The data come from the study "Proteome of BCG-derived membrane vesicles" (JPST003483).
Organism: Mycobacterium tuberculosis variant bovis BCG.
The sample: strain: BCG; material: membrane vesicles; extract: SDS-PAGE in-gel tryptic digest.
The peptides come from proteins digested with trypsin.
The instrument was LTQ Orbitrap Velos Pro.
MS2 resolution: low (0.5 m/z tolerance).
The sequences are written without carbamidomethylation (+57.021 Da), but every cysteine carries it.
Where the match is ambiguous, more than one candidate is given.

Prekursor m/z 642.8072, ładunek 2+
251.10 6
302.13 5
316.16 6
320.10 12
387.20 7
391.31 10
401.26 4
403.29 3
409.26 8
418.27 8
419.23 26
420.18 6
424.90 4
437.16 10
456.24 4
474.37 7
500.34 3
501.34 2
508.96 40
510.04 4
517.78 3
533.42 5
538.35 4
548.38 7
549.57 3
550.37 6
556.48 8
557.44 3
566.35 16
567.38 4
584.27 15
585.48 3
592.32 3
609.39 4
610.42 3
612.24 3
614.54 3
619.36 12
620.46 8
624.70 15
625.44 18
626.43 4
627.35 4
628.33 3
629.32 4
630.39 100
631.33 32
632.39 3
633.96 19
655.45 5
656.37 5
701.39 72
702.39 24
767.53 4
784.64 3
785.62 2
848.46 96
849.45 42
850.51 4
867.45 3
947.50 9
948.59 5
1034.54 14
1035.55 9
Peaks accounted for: y3 at 418.27, y4 at 533.42, y5 at 630.39, y6 at 701.39, y7 at 848.46, y8 at 947.50, y8++ at 474.37, y9 at 1034.54, y9++ at 517.78, b2 at 251.10, b4 at 437.16, b5 at 584.27, b6 at 655.45, b8 at 867.45, y3-NH3 at 401.26, y5-H2O at 612.24, y9-H2O++ at 508.96, b3-H2O at 320.10, b4-H2O at 419.23, b5-H2O at 566.35, a4 at 409.26, a6 at 627.35, p-H2O++ at 633.96, b4-H2O 13C at 420.18, b5-H2O 13C at 567.38, y5 13C at 631.33, y6 13C at 702.39, y7 13C at 849.45, y8 13C at 948.59, y9 13C at 1035.55
Assignment: YSSVFAPDWGR (almost certain)
Bonds covered: 7 of 10
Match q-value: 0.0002
Protein's organism: Mycobacterium tuberculosis
Measured neutral mass: 1283.600 Da
Residues whose order the peaks leave open: Y1-S2, W9-R11